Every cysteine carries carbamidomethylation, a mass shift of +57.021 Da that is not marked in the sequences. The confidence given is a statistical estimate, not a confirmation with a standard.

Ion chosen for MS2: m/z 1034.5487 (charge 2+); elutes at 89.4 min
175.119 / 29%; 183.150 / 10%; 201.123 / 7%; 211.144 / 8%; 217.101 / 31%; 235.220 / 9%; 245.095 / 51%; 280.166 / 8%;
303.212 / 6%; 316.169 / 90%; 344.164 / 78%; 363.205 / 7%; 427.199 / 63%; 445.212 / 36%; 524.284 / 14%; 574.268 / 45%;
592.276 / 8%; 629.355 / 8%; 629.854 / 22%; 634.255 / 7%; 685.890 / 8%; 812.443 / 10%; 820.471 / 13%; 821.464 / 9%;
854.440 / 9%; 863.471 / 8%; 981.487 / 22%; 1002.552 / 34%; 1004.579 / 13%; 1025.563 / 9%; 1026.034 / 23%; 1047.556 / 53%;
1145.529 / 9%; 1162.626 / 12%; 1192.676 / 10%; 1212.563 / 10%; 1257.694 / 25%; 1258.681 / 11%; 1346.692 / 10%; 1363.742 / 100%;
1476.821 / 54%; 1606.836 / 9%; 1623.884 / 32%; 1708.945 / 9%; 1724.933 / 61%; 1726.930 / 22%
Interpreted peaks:
y1: 175.12
y2: 303.21
y6: 820.47
y8: 1004.58
y10: 1192.68
y12: 1363.74
y13: 1476.82
y14: 1623.88
y14^2: 812.44
y15: 1724.93
b2: 245.10
b3: 344.16
b4: 445.21
b5: 592.28
y12-NH3: 1346.69
y14-NH3: 1606.84
y15-NH3^2: 854.44
b4-H2O: 427.20
b5-H2O: 574.27
a2: 217.10
a3: 316.17
parent-H2O^2: 1025.56
parent-NH3^2: 1026.03
int(VT): 201.12
Possible identities:
- [+42.0106]-MAVTFIGNSTAIQELFKR | 90%
Molecular formula: C93H150N24O27S
Calculated mass: 2067.0823 Da
Precursor error: +0.3 ppm
Share of listed intensity explained: 71%
Bonds covered: 10 of 17
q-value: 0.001
Protein: Tubulin beta chain (TUBB, P07437)
Location: 363-380
Measured neutral mass: 2067.083 Da
Residues the ladder does not order: M1-A2, G7-N8, S9-T10, A11-I12, Q13-F16

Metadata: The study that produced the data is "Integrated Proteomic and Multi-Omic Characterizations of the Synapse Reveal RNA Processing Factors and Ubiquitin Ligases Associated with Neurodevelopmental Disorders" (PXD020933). The study covers Homo sapiens and Mus musculus. The sample: strain: hiPSC-derived induced neurons; material: induced neurons; time: 3 weeks; extract: postsynaptic density fraction. Digestion of the proteins employed trypsin. These are HCD spectra acquired on Q Exactive.